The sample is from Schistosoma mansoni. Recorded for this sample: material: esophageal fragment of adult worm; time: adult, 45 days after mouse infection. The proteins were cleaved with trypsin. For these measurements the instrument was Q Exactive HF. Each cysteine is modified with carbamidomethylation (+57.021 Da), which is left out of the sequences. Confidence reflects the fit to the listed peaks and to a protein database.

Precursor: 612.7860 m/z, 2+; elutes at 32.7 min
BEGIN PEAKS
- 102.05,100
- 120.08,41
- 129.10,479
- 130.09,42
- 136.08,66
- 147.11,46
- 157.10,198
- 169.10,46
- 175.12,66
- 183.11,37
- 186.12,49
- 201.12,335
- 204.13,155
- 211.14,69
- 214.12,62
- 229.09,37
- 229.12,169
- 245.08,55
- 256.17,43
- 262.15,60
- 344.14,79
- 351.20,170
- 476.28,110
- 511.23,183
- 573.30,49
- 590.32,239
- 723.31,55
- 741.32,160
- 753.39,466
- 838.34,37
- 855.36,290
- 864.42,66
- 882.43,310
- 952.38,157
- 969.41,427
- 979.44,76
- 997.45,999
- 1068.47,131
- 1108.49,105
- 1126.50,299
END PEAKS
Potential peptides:
1) GVVNNETCFGK [0.99]
Theoretical neutral mass: 1223.5605 Da; Precursor mass error: -2.5 ppm; Protein: DUF3421 domain-containing protein (A0A3Q0KSA4); Protein positions: 115-125; Order taken from the database: G1-V2, E6-T7
Labelled peaks:
BEGIN PEAKS
- 102.05,100 imm E
- 120.08,41 imm F
- 129.10,479 a2
- 130.09,42 y1-NH3
- 136.08,66 n/a
- 147.11,46 y1
- 157.10,198 b2
- 169.10,46 n/a
- 175.12,66 n/a
- 183.11,37 n/a
- 186.12,49 y2-H2O
- 201.12,335 n/a
- 204.13,155 y2
- 211.14,69 n/a
- 214.12,62 n/a
- 229.09,37 n/a
- 229.12,169 n/a
- 245.08,55 n/a
- 256.17,43 b3
- 262.15,60 n/a
- 344.14,79 n/a
- 351.20,170 y3
- 476.28,110 n/a
- 511.23,183 y4
- 573.30,49 n/a
- 590.32,239 n/a
- 723.31,55 y6-H2O
- 741.32,160 y6
- 753.39,466 n/a
- 838.34,37 y7-NH3
- 855.36,290 y7
- 864.42,66 n/a
- 882.43,310 n/a
- 952.38,157 y8-NH3
- 969.41,427 y8
- 979.44,76 n/a
- 997.45,999 n/a
- 1068.47,131 y9
- 1108.49,105 n/a
- 1126.50,299 n/a
END PEAKS
Likely co-fragmented peptide: VEDEYNTLSR [z=2] - 175.12 (y1), 229.12 (b2), 262.15 (y2), 344.14 (b3), 476.28 (y4), 590.32 (y5), 753.39 (y6), 882.43 (y7), 997.45 (y8), 1126.50 (y9)